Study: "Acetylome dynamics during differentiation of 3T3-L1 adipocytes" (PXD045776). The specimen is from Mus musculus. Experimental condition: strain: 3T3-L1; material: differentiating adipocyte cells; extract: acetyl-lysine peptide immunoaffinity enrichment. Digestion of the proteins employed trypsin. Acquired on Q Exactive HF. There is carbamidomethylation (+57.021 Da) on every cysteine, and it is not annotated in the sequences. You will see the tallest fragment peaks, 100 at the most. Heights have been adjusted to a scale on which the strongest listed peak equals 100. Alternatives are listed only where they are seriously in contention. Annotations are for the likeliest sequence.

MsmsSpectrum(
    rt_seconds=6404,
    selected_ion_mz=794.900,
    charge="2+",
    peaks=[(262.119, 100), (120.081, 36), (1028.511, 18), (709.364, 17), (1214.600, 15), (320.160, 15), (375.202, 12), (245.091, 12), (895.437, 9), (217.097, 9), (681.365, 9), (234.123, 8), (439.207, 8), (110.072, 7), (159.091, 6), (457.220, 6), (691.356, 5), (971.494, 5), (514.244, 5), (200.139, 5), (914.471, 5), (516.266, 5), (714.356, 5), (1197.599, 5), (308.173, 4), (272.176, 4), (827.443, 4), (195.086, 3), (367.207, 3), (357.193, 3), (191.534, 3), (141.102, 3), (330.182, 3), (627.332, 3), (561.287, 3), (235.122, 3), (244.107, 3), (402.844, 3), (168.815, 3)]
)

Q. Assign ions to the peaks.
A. 320.16 [y3 +PFG]; 457.22 [y4 +H]; 514.24 [y5 +G]; 627.33 [y6 +L]; 714.36 [y7 +S]; 827.44 [y8 +L]; 914.47 [y9 +S]; 971.49 [y10 +G]; 1028.51 [y11 +G]; 1214.60 [y12 +W]; 262.12 [b2 +FN]; 375.20 [b3 +I]; 561.29 [b4 +W]; 439.21 [y4-H2O]; 244.11 [b2-H2O]; 245.09 [b2-NH3]; 357.19 [b3-H2O]; 234.12 [a2]; 195.09 [internal GH]; 308.17 [internal LGH]; 110.07 [imm. H]; 120.08 [imm. F]; 159.09 [imm. W]

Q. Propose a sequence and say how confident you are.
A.
1. FNIWGGSLSLGHPFG	very high

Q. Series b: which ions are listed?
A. b2, b3 and b4.

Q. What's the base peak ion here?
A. Identity of m/z 262.119: b2 - the first 2 residues (FN), charge 1+.